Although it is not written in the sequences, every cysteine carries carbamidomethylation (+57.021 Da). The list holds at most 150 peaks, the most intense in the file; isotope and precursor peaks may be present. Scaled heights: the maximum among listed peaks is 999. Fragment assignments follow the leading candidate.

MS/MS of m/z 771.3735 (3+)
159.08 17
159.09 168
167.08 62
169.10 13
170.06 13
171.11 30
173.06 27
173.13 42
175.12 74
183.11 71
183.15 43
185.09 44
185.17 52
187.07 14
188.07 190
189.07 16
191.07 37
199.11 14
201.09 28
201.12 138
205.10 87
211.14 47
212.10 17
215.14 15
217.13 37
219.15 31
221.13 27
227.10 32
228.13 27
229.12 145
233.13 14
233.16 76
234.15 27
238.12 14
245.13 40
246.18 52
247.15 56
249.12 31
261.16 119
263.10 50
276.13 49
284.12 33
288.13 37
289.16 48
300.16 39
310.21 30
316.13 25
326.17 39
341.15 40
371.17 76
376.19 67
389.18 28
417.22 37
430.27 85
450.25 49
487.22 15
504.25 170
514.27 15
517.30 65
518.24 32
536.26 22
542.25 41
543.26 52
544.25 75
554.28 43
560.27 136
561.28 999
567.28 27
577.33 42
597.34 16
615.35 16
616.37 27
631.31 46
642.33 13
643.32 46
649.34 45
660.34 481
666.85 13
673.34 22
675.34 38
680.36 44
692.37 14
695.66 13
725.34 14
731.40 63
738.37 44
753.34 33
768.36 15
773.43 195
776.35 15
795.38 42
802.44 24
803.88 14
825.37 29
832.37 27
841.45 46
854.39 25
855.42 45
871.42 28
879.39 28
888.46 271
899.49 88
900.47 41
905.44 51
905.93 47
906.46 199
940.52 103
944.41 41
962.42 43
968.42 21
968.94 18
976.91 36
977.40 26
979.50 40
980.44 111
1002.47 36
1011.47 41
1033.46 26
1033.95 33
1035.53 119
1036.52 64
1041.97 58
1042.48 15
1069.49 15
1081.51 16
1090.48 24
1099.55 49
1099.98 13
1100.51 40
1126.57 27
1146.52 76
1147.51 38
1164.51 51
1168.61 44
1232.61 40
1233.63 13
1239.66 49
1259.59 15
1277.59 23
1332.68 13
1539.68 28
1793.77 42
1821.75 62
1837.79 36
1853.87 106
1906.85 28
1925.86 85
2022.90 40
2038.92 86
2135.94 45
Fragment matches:
175.12 → y1
289.16 → y2
417.22 → y3
504.25 → y4
561.28 → y5
660.34 → y6
773.43 → y7
888.46 → y8
1035.53 → y9
1332.68 → y12
666.85 → y12 2+
288.13 → b2
389.18 → b3
536.26 → b4
649.34 → b5
879.39 → b7
980.44 → b8
1164.51 → b10
1277.59 → b11
487.22 → y4-NH3
543.26 → y5-H2O
544.25 → y5-NH3
642.33 → y6-H2O
643.32 → y6-NH3
871.42 → y8-NH3
371.17 → b3-H2O
518.24 → b4-H2O
962.42 → b8-H2O
1146.52 → b10-H2O
1259.59 → b11-H2O
167.08 → int PS-H2O
171.11 → int TP-CO
173.13 → int SL-CO
183.11 → int SL-H2O
185.09 → int PS
199.11 → int TP
201.12 → int SL
221.13 → int TF-CO
229.12 → int ID
233.16 → int FI-CO
249.12 → int TF
261.16 → int FI
263.10 → int FD
376.19 → int FID
560.27 → int PSLFD
159.09 → imm(W)
Likeliest peptide: WTTFIDDTPSLFDLVGSQNR, confident, 99%
Modified residues: none; Calculated mass: 2311.1121 Da; Precursor error: -5.8 ppm; Share of listed intensity explained: 52%; Cleavages seen: 16 of 19; Source protein: Pyruvate carboxylase (SMACR_05967, A0A8S8ZUM7); Species: Sordaria macrospora

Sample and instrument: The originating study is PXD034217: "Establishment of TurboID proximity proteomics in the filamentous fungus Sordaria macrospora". The sample under study is from Sordaria macrospora. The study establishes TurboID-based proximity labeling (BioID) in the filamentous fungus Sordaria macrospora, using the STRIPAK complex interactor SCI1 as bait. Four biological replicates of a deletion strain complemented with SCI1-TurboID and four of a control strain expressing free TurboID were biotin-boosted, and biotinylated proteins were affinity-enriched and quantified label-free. Proteins were proteolysed with trypsin. The peptides were measured on Q Exactive HF. Note that fragments of known charge are reported as if singly charged.